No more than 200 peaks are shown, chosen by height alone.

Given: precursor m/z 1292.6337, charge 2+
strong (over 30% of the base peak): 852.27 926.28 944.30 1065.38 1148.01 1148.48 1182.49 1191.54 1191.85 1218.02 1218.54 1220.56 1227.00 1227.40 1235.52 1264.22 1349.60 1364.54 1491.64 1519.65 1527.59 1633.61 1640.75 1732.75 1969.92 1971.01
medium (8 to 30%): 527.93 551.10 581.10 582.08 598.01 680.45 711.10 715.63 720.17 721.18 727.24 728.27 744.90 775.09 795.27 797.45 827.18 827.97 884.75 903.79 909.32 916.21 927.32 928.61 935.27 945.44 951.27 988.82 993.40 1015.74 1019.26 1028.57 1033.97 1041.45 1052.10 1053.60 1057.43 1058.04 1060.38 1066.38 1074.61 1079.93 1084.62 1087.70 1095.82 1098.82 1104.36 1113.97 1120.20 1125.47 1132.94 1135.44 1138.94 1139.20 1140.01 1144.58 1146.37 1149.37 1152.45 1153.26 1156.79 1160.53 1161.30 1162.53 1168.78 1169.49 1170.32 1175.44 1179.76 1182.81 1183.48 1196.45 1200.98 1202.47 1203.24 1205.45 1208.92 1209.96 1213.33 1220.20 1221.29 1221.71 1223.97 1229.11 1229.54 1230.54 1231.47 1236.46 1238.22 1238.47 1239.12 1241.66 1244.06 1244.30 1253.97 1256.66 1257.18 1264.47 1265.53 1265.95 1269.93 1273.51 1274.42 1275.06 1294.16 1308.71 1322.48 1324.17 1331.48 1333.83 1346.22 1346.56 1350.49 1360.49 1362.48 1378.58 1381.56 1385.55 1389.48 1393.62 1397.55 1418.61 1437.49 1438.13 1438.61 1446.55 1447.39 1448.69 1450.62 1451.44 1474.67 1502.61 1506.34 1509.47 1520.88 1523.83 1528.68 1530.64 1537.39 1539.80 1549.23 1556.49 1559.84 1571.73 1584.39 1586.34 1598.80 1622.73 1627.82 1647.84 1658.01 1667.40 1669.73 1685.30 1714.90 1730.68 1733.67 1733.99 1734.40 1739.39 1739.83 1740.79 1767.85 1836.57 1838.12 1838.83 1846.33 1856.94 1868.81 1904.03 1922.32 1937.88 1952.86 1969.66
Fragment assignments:
* 795.27 = y7
* 852.27 = y8 +G
* 1065.38 = y10 +NV
* 1235.52 = y12 +GI
* 1364.54 = y13 +E
* 1527.59 = y14 +Y
* 1640.75 = y15 +I
* 1739.83 = y16 +V
* 1868.81 = y17 +E
* 1969.92 = y18 +T
* 944.30 = b10
* 1057.43 = b11 +I
* 1220.56 = b12 +Y
* 1349.60 = b13 +E
* 1519.65 = b15 +GI
* 1633.61 = b16 +N
* 1732.75 = b17 +V
* 1148.01 = b22++
* 1227.00 = b24++ +SA
* 1160.53 = y11-H2O
* 1346.56 = y13-H2O
* 1622.73 = y15-H2O
* 1952.86 = y18-NH3
* 827.18 = b9-H2O
* 926.28 = b10-H2O
* 1202.47 = b12-H2O
* 1331.48 = b13-H2O
* 1502.61 = b15-NH3
* 1191.54 = y23++ or b23++
* 945.44 = b10 isotope
* 1066.38 = y10 isotope
* 1236.46 = y12 isotope
* 1350.49 = b13 isotope
* 1528.68 = y14 isotope
* 1733.67 = b17 isotope
* 1740.79 = y16 isotope
* 1971.01 = y18 isotope
Peptide: AMNAAGVTEVIYEGINVGDKDFSAL
Assignment confidence: firm, 99%
Other candidates: none found
Modified residues: none | Elemental formula: C113H178N28O39S | Theoretical neutral mass: 2583.2527 Da | Mass error: +0.1 ppm | Share of listed intensity explained: 31% | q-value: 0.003 | Measured neutral mass: 2583.253 Da | Specificity: one end was not made by the enzyme

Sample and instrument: Origin (species): Rhizobium cf. leguminosarum. The sample: material: whole cell lysate; treatment: sulfoquinovose. Protease: trypsin. Instrument used: LTQ Orbitrap Elite. Fragmentation used: CID. Fragment masses are of low resolution, good to about 0.5 m/z.